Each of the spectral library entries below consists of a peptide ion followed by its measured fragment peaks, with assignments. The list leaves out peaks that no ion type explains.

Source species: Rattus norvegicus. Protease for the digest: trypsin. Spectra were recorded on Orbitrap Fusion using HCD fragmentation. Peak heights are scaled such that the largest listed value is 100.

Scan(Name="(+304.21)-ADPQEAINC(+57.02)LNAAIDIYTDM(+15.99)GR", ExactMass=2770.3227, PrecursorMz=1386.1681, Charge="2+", mz=np.array([158.093, 175.119, 226.119, 232.141, 275.081, 305.214, 315.178, 348.257, 355.161, 376.252, 379.176, 388.165, 426.199, 430.204, 491.278, 531.252, 688.394, 694.315, 716.390, 758.312, 807.399, 817.436, 845.432, 871.396, 888.471, 916.469, 922.425, 986.424, 1029.552, 1035.508, 1099.513, 1106.545, 1143.596, 1177.581, 1291.622, 1354.171, 1404.715, 1678.791, 1991.938]), rel=np.array([2, 6, 3, 4, 2, 10, 24, 9, 2, 20, 12, 2, 5, 2, 100, 2, 3, 8, 6, 3, 26, 3, 16, 4, 2, 14, 7, 3, 10, 4, 2, 4, 4, 3, 2, 5, 2, 2, 2]), ann=["y1-NH3", "y1", "internal PQ", "y2", "internal NC(+57.02)", "whole tag", "y3-CH4SO", "a1", "internal PQE", "b1", "y3", "internal INC(+57.02)", "internal PQEA", "y4-CH4SO", "b2", "y5-CH4SO", "a4", "y6-CH4SO", "b4", "y6", "y7-CH4SO", "a5", "b5", "y7", "a6", "b6", "y8-CH4SO", "y8", "b7", "y9-CH4SO", "y9", "y10-CH4SO", "b8", "y11-CH4SO", "y12-CH4SO", "prec-CH4SO^2", "y13-CH4SO", "y15-CH4SO", "y18-CH4SO"])
Estimated confidence: 0.99

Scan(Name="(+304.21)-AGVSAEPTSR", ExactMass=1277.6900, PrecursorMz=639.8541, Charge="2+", mz=np.array([158.092, 175.119, 245.124, 262.151, 305.214, 348.256, 376.251, 405.278, 433.273, 443.225, 460.251, 504.346, 532.341, 601.363, 619.373, 630.846, 690.410, 747.363, 791.458, 819.453, 903.452]), rel=np.array([7, 30, 9, 9, 23, 13, 19, 6, 16, 34, 100, 7, 17, 6, 17, 8, 13, 11, 6, 44, 17]), ann=["y1-NH3", "y1", "y2-NH3", "y2", "whole tag", "a1", "b1", "a2", "b2", "y4-NH3", "y4", "a3", "b3", "b4-H2O", "b4", "prec-H2O^2", "b5", "y7", "a6", "b6", "y9"])
Estimated confidence: 0.99